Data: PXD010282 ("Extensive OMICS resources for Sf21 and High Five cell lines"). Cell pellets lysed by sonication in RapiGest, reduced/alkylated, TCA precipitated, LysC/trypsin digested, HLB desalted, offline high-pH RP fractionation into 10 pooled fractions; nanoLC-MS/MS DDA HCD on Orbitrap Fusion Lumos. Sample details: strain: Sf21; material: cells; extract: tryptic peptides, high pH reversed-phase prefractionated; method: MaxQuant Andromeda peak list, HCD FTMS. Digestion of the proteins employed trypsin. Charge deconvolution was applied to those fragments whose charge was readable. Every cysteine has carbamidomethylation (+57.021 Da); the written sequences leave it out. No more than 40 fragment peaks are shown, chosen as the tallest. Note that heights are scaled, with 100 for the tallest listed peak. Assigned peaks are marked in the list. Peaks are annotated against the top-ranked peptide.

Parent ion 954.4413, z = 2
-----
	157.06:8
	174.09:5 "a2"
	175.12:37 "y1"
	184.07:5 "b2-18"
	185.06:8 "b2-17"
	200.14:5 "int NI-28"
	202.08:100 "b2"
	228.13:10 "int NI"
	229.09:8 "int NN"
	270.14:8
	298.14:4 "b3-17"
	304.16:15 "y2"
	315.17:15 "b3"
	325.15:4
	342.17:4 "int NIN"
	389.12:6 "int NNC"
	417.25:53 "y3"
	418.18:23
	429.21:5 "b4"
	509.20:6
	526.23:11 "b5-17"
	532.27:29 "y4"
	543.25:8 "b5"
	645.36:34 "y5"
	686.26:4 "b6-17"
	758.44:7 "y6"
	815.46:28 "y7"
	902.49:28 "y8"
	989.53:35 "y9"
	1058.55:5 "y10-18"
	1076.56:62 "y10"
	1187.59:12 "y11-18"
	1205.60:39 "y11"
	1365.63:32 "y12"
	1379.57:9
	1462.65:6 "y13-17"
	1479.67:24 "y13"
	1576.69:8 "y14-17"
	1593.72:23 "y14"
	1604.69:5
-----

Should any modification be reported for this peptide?
No reportable modification.

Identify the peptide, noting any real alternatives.
#1 SNINNCESSSGILDLER 0.99